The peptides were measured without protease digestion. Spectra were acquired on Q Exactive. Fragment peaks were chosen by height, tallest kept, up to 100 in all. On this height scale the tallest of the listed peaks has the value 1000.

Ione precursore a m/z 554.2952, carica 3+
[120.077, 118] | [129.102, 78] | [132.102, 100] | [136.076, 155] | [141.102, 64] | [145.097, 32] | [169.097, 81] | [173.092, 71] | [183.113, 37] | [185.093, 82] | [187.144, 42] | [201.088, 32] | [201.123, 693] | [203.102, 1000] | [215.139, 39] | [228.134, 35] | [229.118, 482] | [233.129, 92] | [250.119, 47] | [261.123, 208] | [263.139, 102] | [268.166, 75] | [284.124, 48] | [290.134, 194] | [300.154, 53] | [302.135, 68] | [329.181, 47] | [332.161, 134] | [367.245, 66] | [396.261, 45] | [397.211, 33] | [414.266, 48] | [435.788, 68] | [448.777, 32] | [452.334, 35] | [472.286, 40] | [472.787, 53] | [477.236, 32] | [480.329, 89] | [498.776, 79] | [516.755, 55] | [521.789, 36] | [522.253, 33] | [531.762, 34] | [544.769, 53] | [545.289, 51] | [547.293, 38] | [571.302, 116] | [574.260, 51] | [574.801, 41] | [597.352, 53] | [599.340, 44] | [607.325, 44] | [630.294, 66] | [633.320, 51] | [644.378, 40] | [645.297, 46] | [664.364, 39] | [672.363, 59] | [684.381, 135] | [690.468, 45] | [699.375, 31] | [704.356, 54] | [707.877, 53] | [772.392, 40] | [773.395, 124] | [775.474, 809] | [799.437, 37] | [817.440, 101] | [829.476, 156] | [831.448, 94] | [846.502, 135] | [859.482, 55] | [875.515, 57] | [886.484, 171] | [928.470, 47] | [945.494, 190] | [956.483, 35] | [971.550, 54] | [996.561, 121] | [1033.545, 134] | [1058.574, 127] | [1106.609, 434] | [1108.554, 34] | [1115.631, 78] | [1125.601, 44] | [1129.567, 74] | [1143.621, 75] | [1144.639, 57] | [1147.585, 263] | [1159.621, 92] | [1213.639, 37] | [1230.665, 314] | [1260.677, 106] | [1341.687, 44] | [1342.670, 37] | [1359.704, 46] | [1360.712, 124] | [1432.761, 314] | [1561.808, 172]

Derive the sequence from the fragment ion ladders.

With a charge of 3+, the precursor at m/z 554.2952 amounts to 1659.864 Da as a neutral molecule.

y series | from C-terminus | start H2O + H+ (19.018):
y2 203.102: +184.084 = a gap that could be P + S
y3 290.134: +87.032 = S
y5 574.260: +284.126 = a gap that could be F + H
y6 645.297: +71.037 = A
y7 773.395: +128.098 = K
y8 886.484: +113.089 = L/I
y9 1033.545: +147.061 = F
y10 1147.585: +114.040 = N
y11 1260.677: +113.092 = L/I
y13 1432.761: +172.084 = a gap that could be A + T
y14 1561.808: +129.047 = E
From the end of the y ladder to the whole peptide (MH+): 99.06 = V

b ladder from the N-terminus, baseline proton = 1.007:
b2 229.118: +228.111 = a gap that could be D + L/I, or E + V, or M + P
b3 300.154: +71.036 = A

The complement of y 1260.677 lies 101.05 from b 300.154: T

These singly charged ions give only part of the sequence: VEATLNFLKA[284.126 Da]S[184.084 Da]. L is written for L/I.

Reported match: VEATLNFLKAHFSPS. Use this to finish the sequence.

Gap 284.126 -> HF (284.127)
Gap 184.084 -> PS (184.085)
Peptide mass: 1659.862 Da (calculated).

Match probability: 99%
Explained peaks:
  203.10 y2+
  290.13 y3+
  574.26 y5+
  645.30 y6+
  773.40 y7+
  886.48 y8+
  1033.55 y9+
  1147.59 y10+
  1260.68 y11+
  1432.76 y13+
  1561.81 y14+
  229.12 b2+
  300.15 b3+
  185.09 y2-H2O+
  1129.57 y10-H2O+
  672.36 y12-H2O++
  707.88 y13-H2O++
  772.39 y14-H2O++
  201.12 a2+
  284.12 internal EAT-H2O
  302.14 internal EAT
  329.18 internal TLN
  332.16 internal FSP